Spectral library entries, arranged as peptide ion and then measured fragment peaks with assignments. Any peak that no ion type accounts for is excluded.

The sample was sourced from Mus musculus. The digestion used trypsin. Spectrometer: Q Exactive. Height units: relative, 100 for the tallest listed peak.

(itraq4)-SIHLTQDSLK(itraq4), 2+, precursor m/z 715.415
110.07 : 33 imm(H)
145.11 : 36 tag ion
204.15 : 16 a1
223.15 : 28 int. IH-CO
230.11 : 7 int. TQ
232.14 : 70 b1
251.15 : 34 int. IH
291.21 : 100 y1
317.23 : 17 a2
327.21 : 7 b2-H2O
345.23 : 55 b2
404.30 : 30 y2
454.29 : 58 a3
473.32 : 7 y3-H2O
482.28 : 65 b3
491.33 : 86 y3
534.30 : 6 y8-H2O++
543.31 : 7 y8++
567.37 : 9 a4
588.35 : 5 y4-H2O
595.37 : 16 b4
606.36 : 32 y4
678.41 : 11 b5-H2O
717.39 : 13 y5-NH3
734.42 : 18 y5
817.45 : 11 y6-H2O
835.46 : 73 y6
930.54 : 5 y7-H2O
939.50 : 8 b7
948.55 : 47 y7
1026.53 : 5 b8
1085.61 : 25 y8
Chance of being right: 99%

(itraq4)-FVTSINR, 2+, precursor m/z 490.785
112.09 : 6 imm(R-NH3)
120.08 : 4 imm(F)
145.11 : 43 tag ion
157.11 : 3 y1-H2O
158.09 : 13 y1-NH3
173.13 : 6 int. VT-CO
175.12 : 60 y1
189.09 : 3 int. TS
201.12 : 5 int. VT
228.13 : 4 int. IN
264.18 : 19 a1
272.14 : 36 y2-NH3
289.16 : 7 y2
292.18 : 45 b1
363.25 : 5 a2
385.22 : 8 y3-NH3
391.25 : 13 b2
402.24 : 8 y3
472.25 : 6 y4-NH3
474.28 : 12 b3-H2O
481.78 : 4 p-H2O++
482.27 : 5 p-NH3++
551.33 : 2 a4
561.32 : 24 b4-H2O
572.32 : 5 y5-H2O
573.30 : 9 y5-NH3
579.33 : 16 b4
590.33 : 65 y5
671.38 : 6 y6-H2O
672.37 : 6 y6-NH3
674.40 : 7 b5-H2O
689.39 : 100 y6
806.45 : 5 b6
Chance of being right: 99%

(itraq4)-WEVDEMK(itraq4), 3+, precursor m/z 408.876
102.06 : 12 imm(E)
104.05 : 11 imm(M)
145.11 : 17 tag ion
159.09 : 2 imm(W)
217.08 : 4 int. DE-CO
245.08 : 4 int. DE
274.19 : 3 y1-NH3
291.21 : 100 y1
303.19 : 3 a1
331.19 : 16 b1
422.26 : 34 y2
432.24 : 8 a2
460.23 : 34 b2
531.31 : 4 a3
533.29 : 12 y3-H2O
551.30 : 5 y3
559.30 : 12 b3
666.33 : 3 y4
674.33 : 23 b4
Chance of being right: 99%

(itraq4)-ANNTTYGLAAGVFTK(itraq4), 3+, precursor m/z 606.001
120.08 : 15 imm(F)
136.08 : 44 imm(Y)
145.11 : 18 tag ion
200.10 : 5 int. AAG
221.09 : 4 int. YG
291.21 : 50 y1
392.26 : 48 y2
444.23 : 8 b3
521.32 : 6 y3-H2O
527.27 : 8 b4-H2O
539.33 : 65 y3
545.28 : 15 b4
628.32 : 25 b5-H2O
638.40 : 11 y4
646.33 : 25 b5
695.42 : 40 y5
766.46 : 22 y6
791.38 : 10 b6-H2O
809.39 : 11 b6
837.50 : 9 y7
848.40 : 8 b7-H2O
849.39 : 4 b7-NH3
866.41 : 100 b7
951.51 : 6 a8
979.50 : 17 b8
1050.53 : 7 b9
Chance of being right: 99%

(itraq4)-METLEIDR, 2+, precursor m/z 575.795
102.06 : 5 imm(E)
112.09 : 5 imm(R-NH3)
145.11 : 62 tag ion
158.09 : 14 y1-NH3
175.12 : 100 y1
248.15 : 10 a1
273.12 : 15 y2-NH3
276.15 : 15 b1
344.18 : 9 int. ETL
386.20 : 6 y3-NH3
403.23 : 20 y3
405.19 : 11 b2
488.23 : 15 b3-H2O
506.24 : 19 b3
532.27 : 8 y4
591.33 : 6 a4
601.31 : 7 b4-H2O
619.33 : 14 b4
645.36 : 13 y5
746.41 : 30 y6
748.37 : 26 b5
857.44 : 10 y7-H2O
875.45 : 44 y7
Chance of being right: 99%

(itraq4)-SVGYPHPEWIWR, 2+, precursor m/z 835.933
110.07 : 22 imm(H)
136.08 : 52 imm(Y)
145.11 : 100 tag ion
159.09 : 30 imm(W)
175.12 : 65 y1
232.14 : 27 b1
331.21 : 14 b2
388.23 : 66 b3
413.18 : 24 int. PEW
461.22 : 15 int. PHPE
523.30 : 46 a4
526.27 : 25 int. PEWI
551.29 : 28 b4
660.36 : 20 y4
886.46 : 62 y6
1120.57 : 71 y8
Chance of being right: 99%